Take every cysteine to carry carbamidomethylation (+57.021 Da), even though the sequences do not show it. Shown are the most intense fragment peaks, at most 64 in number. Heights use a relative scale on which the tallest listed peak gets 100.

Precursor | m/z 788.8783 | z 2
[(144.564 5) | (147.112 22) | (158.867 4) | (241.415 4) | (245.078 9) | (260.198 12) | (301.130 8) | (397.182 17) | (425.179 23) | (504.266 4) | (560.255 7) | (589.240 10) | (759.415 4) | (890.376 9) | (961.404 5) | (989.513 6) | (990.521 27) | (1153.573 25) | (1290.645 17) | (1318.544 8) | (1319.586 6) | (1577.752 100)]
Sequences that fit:
- SAEHYTEAALDEIK: good, 90%
Formula: C68H105N17O26 | Explained intensity: 27% | Cleavages seen: 6 of 13 | Source protein: Serine/threonine-protein kinase spk-1 (spk-1, Q03563) | Protein's organism: Caenorhabditis elegans | Stretches of unproven order: S1-H4, T6-E7, A8-L10, D11-E12
Identified fragments: 425.18 [b4+], 147.11 [y1+], 397.18 [a4+], 260.20 [y2+], 989.51 [y9+], 504.27 [y4+], 759.42 [y7+]

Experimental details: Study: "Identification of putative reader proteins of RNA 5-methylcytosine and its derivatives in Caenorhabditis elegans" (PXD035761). Organism(s): Caenorhabditis elegans. Sample conditions: material: whole worm lysate, RNA bait pulldown; time: gravid adult; medium: NGM plates with E. coli HB101. Proteolysis was carried out with trypsin. Acquisition instrument: Q Exactive. Note that fragments of known charge are reported as if singly charged.